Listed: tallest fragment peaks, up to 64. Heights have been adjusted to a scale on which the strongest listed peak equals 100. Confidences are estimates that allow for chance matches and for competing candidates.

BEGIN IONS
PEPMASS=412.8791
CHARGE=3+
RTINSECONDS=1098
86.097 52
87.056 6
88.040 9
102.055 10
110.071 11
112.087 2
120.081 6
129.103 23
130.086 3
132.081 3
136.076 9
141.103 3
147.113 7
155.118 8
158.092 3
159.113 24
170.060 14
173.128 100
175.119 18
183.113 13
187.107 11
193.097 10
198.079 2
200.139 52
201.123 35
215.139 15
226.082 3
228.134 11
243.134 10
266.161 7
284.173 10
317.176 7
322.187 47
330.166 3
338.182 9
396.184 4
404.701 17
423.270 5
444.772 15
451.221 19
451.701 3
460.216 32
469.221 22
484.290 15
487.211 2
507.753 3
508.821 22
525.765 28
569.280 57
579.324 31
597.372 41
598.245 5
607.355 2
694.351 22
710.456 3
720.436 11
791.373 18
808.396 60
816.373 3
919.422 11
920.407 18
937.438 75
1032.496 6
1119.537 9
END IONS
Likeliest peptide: VSLENDKEFR
Est. probability: 0.99
Chemical formula: C53H85N15O19; Precursor mass error: +0.7 ppm; Matched intensity: 69%; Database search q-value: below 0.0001; Taxon: Sordaria macrospora; Observed mass: 1235.615 Da; Stretches of unproven order: K7-E8
Ions assigned: 175.119 (y1 +R), 322.187 (y2 +F), 579.324 (y4 +KE), 694.351 (y5 +D), 808.396 (y6 +N), 404.701 (y6^2+), 937.438 (y7 +E), 469.221 (y7^2+), 525.765 (y8^2+ +L), 569.280 (y9^2+ +S), 187.107 (b2 +VS), 158.092 (y1-NH3), 791.373 (y6-NH3), 396.184 (y6-NH3^2+), 919.422 (y7-H2O), 920.407 (y7-NH3), 460.216 (y7-H2O^2+), 1119.537 (y9-H2O), 159.113 (a2), 173.128 (int SL-CO), 183.113 (int SL-H2O), 201.123 (int SL), 215.139 (int LE-CO), 243.134 (int LE), 330.166 (int SLE), 487.211 (int ENDK), 86.097 (immonium L/I), 87.056 (immonium N), 88.040 (immonium D), 102.055 (immonium E), 112.087 (immonium R-NH3), 120.081 (immonium F)

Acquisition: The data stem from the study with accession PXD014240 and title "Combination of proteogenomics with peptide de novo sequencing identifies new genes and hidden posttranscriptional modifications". Material from Sordaria macrospora was analysed. Conditions of this sample: strain: R19027 (wild type); genotype: wild type; genome: PRJNA391581; material: mycelium; time: 7 days; medium: BMM liquid medium; method: trypsin digestion, pH 8. The digesting enzyme was trypsin.